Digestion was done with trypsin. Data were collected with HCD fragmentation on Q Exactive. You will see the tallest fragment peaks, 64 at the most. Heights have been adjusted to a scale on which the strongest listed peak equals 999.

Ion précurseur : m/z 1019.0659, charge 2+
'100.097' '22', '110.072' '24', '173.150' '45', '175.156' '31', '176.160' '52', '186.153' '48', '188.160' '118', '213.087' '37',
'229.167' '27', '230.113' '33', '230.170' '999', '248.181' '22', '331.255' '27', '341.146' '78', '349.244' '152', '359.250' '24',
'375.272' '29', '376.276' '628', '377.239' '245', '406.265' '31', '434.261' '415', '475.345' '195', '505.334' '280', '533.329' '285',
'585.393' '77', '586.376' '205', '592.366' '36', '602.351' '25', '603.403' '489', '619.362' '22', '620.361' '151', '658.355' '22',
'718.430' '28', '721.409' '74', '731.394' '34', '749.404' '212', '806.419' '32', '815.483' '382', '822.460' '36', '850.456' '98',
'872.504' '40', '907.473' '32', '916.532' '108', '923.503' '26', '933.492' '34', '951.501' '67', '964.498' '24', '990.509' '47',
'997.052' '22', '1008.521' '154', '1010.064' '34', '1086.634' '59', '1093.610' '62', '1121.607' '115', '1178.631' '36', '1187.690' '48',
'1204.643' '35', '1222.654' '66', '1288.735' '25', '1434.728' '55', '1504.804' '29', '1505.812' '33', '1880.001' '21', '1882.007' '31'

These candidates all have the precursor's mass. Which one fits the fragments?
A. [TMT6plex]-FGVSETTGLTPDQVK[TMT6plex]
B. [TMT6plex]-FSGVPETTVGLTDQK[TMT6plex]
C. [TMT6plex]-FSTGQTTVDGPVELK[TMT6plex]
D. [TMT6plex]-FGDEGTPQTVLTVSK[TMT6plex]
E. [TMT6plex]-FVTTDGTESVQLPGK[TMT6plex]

Best fit: A
Ion matches (b and y): 21 for A, 5 for B, 2 for C, 3 for D and 6 for E.

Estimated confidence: near certain
Interpreted peaks:
213.087  internal-PD
230.170  intact tag
341.146  internal-PDQ
349.244  a_1
359.250  y_1-NH3
376.276  y_1
377.239  b_1
406.265  a_2
434.261  b_2
475.345  y_2
505.334  a_3
533.329  b_3
585.393  y_3-H2O
586.376  y_3-NH3
592.366  a_4
602.351  b_4-H2O
603.403  y_3
620.361  b_4
718.430  y_4
721.409  a_5
731.394  b_5-H2O
749.404  b_5
815.483  y_5
822.460  a_6
850.456  b_6
916.532  y_6
923.503  a_7
933.492  b_7-H2O
951.501  b_7
990.509  b_8-H2O
1008.521  b_8
1010.064  prec-H2O²⁺
1086.634  y_8
1093.610  a_9
1121.607  b_9
1187.690  y_9
1204.643  b_10-H2O
1222.654  b_10
1288.735  y_10
1434.728  b_12
1504.804  y_12
1505.812  y_12 M+1